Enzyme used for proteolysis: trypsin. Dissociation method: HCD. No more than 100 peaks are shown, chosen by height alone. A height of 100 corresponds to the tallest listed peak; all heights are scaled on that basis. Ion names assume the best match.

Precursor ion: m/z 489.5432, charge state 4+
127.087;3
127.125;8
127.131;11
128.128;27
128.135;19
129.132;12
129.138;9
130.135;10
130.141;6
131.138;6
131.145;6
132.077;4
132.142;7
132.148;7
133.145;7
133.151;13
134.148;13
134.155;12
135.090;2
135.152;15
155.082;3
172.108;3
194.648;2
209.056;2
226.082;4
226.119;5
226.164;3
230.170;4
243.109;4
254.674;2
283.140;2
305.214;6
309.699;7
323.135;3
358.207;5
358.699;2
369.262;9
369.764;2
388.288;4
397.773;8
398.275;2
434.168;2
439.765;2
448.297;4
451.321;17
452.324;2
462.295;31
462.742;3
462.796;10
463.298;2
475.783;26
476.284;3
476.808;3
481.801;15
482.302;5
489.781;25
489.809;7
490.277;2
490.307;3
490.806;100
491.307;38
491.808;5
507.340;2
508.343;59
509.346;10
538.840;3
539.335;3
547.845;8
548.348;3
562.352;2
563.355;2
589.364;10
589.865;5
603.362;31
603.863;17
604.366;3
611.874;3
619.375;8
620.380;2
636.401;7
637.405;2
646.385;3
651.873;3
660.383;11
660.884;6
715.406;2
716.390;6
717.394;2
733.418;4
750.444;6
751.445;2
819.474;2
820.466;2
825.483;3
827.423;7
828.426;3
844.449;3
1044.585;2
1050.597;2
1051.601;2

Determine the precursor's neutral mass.
Result 1954.144 Da; calc: (m/z − 1.00728) × 4.

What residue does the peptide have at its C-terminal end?
K, lysine.

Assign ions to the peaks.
[(127.09, "int(GP-CO)"), (127.13, "reporter ion"), (127.13, "reporter ion"), (128.13, "reporter ion"), (128.14, "reporter ion"), (129.13, "reporter ion"), (129.14, "reporter ion"), (130.14, "reporter ion"), (130.14, "reporter ion"), (131.14, "reporter ion"), (131.15, "reporter ion"), (132.14, "reporter ion"), (132.15, "reporter ion"), (133.15, "reporter ion"), (133.15, "reporter ion"), (134.15, "reporter ion"), (134.16, "reporter ion"), (135.15, "reporter ion"), (155.08, "int(GP)"), (226.12, "int(PQ)"), (226.16, "y_1^2+"), (243.11, "int(QN)"), (254.67, "y_2^2+"), (283.14, "int(GPQ)"), (305.21, "cleaved tag"), (369.26, "b_1^2+"), (369.76, "b_1^2+ 13C"), (397.77, "b_2^2+"), (398.28, "b_2^2+ 13C"), (451.32, "y_1"), (452.32, "y_1 13C"), (462.30, "b_3^2+"), (462.80, "b_3^2+ 13C"), (463.30, "b_3^2+ 13C2"), (481.80, "b_4-H2O^2+"), (482.30, "b_4-H2O^2+ 13C"), (508.34, "y_2"), (509.35, "y_2 13C"), (539.34, "b_5^2+"), (603.36, "b_6^2+"), (603.86, "b_6^2+ 13C"), (604.37, "b_6^2+ 13C2"), (619.38, "y_3-NH3"), (620.38, "y_3-NH3 13C"), (636.40, "y_3"), (637.41, "y_3 13C"), (651.87, "b_7-NH3^2+"), (660.38, "b_7^2+"), (660.88, "b_7^2+ 13C"), (715.41, "b_8-H2O^2+"), (733.42, "y_4-NH3"), (750.44, "y_4"), (751.45, "y_4 13C")]

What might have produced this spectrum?
(tmtpro)-K(tmtpro)GEGPQNQGK(tmtpro), 99%

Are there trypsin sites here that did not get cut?
missed=1; after K1.

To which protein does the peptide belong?
Ribosome-binding protein 1 (Rrbp1, Q99PL5), residues 411 to 420.